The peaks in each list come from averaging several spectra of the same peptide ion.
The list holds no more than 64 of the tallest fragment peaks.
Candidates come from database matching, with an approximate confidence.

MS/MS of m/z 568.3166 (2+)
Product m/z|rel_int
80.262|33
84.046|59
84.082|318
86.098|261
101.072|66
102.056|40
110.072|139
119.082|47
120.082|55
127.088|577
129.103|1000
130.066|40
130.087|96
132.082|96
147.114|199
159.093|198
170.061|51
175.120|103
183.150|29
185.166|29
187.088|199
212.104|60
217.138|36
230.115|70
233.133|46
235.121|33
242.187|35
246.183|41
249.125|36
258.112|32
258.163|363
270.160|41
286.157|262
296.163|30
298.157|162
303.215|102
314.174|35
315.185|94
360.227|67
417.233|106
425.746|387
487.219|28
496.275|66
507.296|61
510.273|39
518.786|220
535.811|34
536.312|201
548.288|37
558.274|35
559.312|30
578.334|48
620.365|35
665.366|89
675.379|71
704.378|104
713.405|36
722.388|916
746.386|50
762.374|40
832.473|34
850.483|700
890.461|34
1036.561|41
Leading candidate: VWKGSAFGGVK (0.99)
PTMs: none; Chemical formula: C54H82N14O13; Share of listed intensity explained: 63%; Backbone bonds with an ion: 9 of 10; Taxon: Escherichia coli; Residues the ladder does not order: none
Matched peaks: Imm-K-NH3 84.082, Imm-F 120.082, y(1)-H2O 129.103, y(1)-NH3 130.087, y(1) 147.114, Imm-W 159.093, y(2) 246.183, a(2) 258.163, b(2) 286.157, WK internal 315.185, y(4) 360.227, y(9)++ 425.746, y(5) 507.296, y(10)-NH3++ 510.273, y(10)++ 518.786, prec-H2O++ 559.312, y(6) 578.334, y(7) 665.366, y(8)-H2O 704.378, y(8) 722.388, y(9)-H2O 832.473, y(9) 850.483, b(9) 890.461, y(10) 1036.561

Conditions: In terms of species, the sample is from Escherichia coli. For these spectra the fragmentation method was HCD.